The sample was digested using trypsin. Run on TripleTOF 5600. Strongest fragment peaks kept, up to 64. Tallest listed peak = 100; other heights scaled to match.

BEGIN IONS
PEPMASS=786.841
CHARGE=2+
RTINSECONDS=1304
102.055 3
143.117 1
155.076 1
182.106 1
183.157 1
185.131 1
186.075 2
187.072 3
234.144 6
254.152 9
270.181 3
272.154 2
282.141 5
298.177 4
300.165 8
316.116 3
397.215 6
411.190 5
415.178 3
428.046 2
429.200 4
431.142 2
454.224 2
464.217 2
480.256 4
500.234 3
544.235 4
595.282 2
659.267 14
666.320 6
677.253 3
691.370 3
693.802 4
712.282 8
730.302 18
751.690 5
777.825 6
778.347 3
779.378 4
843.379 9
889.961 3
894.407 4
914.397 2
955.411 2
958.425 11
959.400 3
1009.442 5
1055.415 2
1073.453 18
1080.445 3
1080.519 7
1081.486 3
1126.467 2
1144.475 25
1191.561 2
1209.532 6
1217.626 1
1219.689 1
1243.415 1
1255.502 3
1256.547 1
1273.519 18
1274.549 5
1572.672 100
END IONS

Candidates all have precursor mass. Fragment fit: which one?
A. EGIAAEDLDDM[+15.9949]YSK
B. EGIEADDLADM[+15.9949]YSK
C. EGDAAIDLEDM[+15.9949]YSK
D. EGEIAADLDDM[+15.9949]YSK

Candidate B: EGIEADDLADM[+15.9949]YSK. The b and y ion matches total 8 for A, 15 for B, 7 for C and 12 for D.

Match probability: 99%
Fragment matches: {"234.144": "y_2+", "397.215": "y_3+", "544.235": "y_4+", "659.267": "y_5+", "958.425": "y_8+", "1073.453": "y_9+", "1144.475": "y_10+", "1273.519": "y_11+", "693.802": "y_12++", "187.072": "b_2+", "429.200": "b_4+", "500.234": "b_5+", "730.302": "b_7+", "843.379": "b_8+", "914.397": "b_9+", "1009.442": "y_9-CH4SO+", "1055.415": "y_9-H2O+", "1126.467": "y_10-H2O+", "1209.532": "y_11-CH4SO+", "1255.502": "y_11-H2O+", "282.141": "b_3-H2O+", "411.190": "b_4-H2O+", "712.282": "b_7-H2O+", "102.055": "a_1+", "777.825": "precursor-H2O++", "1572.672": "precursor+", "316.116": "int(EAD)", "415.178": "int(ADDL)", "431.142": "int(EADD)"}